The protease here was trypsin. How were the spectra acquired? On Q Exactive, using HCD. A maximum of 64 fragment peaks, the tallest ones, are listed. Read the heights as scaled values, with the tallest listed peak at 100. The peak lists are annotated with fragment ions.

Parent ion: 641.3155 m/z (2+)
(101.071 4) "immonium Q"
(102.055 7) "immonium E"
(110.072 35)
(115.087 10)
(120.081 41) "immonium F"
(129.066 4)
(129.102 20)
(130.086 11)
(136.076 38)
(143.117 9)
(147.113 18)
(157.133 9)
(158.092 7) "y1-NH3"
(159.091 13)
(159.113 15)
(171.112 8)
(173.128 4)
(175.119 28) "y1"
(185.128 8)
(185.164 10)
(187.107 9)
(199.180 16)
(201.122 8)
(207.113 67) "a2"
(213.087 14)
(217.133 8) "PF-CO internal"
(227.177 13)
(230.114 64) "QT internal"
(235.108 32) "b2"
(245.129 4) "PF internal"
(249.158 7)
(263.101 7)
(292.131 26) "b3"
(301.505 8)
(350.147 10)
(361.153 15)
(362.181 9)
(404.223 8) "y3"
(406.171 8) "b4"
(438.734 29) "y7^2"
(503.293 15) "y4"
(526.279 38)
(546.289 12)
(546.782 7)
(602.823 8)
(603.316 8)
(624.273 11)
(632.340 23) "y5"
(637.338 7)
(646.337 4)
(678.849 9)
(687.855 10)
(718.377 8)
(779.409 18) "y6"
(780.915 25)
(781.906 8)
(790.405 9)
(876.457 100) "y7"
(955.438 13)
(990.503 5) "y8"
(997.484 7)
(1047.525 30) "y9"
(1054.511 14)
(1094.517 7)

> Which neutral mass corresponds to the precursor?
Subtract 1.00728 from the m/z and multiply the result by 2: 1280.616 Da.

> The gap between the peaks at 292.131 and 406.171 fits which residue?
The gap comes to 114.040. The residue that fits is asparagine (N), residue mass 114.043.

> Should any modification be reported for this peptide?
No, none to report.

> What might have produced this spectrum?
#1 SFGNPFEVQTR, probability 99%

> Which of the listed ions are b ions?
b2, b3 and b4.

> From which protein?
calcium/calmodulin-dependent protein kinase (CAMKK1, A0A8V1AMQ2, Gallus gallus), residues 490 to 500.